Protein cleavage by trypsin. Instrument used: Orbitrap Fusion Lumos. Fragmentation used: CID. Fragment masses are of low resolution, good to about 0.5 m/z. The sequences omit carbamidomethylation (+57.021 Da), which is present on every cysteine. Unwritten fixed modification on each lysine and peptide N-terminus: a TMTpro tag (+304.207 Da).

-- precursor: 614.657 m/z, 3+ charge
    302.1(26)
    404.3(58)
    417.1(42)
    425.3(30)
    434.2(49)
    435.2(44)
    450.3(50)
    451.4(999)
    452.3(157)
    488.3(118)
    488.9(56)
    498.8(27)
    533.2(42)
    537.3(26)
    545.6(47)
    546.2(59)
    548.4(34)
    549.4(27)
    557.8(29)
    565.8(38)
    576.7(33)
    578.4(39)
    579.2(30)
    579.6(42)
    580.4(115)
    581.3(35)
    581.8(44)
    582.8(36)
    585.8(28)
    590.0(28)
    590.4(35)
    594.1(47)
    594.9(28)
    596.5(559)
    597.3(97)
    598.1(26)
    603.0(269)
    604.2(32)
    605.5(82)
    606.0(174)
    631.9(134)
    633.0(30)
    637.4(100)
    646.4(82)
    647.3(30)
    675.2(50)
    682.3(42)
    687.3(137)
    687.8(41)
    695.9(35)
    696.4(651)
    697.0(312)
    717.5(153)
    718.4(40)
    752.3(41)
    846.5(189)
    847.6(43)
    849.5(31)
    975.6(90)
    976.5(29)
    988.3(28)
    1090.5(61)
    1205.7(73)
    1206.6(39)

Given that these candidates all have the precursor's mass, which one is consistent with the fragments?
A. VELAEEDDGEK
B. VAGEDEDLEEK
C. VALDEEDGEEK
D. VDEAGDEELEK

Final answer: A, VELAEEDDGEK. The b and y ion matches total 14 for A, 3 for B, 3 for C and 4 for D.

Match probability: 99%
Assigned peaks: b1 404.3; y1 451.4; y1 M+1 452.3; b6 2+ 488.3; y6 2+ 498.8; b2 533.2; y2 580.4; y2 M+1 581.3; b9 2+ 631.9; y3 637.4; b3 646.4; b3 M+1 647.3; b10-H2O 2+ 687.3; b10 2+ 696.4; b4 717.5; b4 M+1 718.4; y4 752.3; b5 846.5; b5 M+1 847.6; y5-H2O 849.5; b6 975.6; b6 M+1 976.5; b7 1090.5; b8 1205.7; b8 M+1 1206.6